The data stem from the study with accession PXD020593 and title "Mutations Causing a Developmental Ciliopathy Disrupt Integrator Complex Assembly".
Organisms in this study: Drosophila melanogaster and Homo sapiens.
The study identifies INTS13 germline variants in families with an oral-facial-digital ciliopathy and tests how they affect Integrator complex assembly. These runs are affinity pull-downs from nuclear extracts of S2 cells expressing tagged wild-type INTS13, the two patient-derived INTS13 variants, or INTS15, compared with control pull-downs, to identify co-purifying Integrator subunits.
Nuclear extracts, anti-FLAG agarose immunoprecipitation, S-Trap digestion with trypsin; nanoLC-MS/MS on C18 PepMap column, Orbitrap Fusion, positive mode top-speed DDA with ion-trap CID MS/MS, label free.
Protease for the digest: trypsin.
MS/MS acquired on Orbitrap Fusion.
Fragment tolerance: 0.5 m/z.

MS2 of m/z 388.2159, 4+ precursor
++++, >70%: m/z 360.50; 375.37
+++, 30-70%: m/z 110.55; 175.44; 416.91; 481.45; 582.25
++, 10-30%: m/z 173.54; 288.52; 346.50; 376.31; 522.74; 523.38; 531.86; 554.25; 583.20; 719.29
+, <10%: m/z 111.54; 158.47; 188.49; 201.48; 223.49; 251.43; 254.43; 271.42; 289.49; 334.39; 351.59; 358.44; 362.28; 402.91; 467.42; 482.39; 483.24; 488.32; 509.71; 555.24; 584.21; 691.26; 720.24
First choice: NRDPVHLETLSIR [0.99]
PTMs: none; Chemical formula: C66H112N22O21; Theoretical neutral mass: 1548.8372 Da; Error: -1.8 ppm; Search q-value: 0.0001; Protein: Probable small nuclear ribonucleoprotein Sm D1 (SmD1, Q9VU02); Protein positions: 49-61; Species: Drosophila melanogaster; Observed mass: 1548.834 Da; Order taken from the database: N1-R2, D3-P4, L7-E8
Interpreted peaks:
- y1+, 175.44
- b2+, 271.42
- y2+, 288.52
- b6++, 360.50
- y3+, 375.37
- y3+ M+1, 376.31
- b8++, 481.45
- b4+, 483.24
- y4+, 488.32
- b9++, 531.86
- b5+, 582.25